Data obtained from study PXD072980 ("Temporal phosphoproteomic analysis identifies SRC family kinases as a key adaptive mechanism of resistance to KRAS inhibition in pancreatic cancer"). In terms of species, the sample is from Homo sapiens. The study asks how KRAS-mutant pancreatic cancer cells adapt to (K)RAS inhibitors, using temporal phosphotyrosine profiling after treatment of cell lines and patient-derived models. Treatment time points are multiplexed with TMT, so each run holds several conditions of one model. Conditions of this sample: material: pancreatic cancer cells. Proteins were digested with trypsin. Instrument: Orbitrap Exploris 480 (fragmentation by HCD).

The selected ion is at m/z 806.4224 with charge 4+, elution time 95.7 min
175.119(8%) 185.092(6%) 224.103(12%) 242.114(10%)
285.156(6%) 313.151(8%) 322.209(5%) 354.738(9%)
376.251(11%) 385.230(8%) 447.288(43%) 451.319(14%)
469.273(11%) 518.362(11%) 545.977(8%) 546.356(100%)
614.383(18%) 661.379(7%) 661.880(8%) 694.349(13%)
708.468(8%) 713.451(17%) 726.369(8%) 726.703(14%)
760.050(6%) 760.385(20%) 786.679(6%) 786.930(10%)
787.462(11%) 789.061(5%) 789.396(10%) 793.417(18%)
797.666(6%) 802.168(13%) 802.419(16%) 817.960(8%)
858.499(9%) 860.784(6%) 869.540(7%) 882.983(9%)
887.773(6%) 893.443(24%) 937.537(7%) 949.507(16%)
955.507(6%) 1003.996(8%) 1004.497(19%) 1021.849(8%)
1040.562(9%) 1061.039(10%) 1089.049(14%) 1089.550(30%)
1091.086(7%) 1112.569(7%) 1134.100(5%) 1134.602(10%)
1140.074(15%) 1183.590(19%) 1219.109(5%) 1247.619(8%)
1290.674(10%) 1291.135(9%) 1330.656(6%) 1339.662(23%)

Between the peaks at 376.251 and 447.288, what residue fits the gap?
Delta = 71.037; match: alanine (A) (residue mass 71.037).

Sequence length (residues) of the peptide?
Its length is 24 residues.

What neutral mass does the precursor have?
In daltons, 3221.660, from (m/z − 1.00728) × 4.

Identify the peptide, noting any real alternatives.
#1 (tmtpro)-AAVPSGASTGIY(ph)EALELRDNDK(tmtpro)TR [probable, 95%]

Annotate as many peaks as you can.
175.119 [y1]; 224.103 [internal PSG-H2O]; 242.114 [internal PSG]; 313.151 [internal PSGA]; 354.738 [y3++]; 376.251 [b1]; 447.288 [b2]; 469.273 [y5++]; 518.362 [a3]; 546.356 [b3]; 661.379 [y8++]; 661.880 [y8++ M+1]; 708.468 [y3]; 726.369 [y15+++]; 726.703 [y15+++ M+1]; 760.050 [y16+++]; 787.462 [b6]; 789.061 [y17+++]; 789.396 [y17+++ M+1]; 802.168 [precursor-NH3++++]; 802.419 [precursor-NH3++++ M+1]; 817.960 [y11++]; 858.499 [b7]; 937.537 [y5]; 1003.996 [y13++]; 1004.497 [y13++ M+1]; 1089.049 [y15++]; 1089.550 [y15++ M+1]; 1330.656 [y21-NH3++]

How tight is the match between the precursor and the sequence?
Against the calculated m/z of 806.4217, the error is +0.8 ppm.

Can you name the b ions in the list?
b1, b2, b3, b6 and b7.

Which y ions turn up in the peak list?
y1, y3, y5, y8, y11, y13, y15, y16 and y17.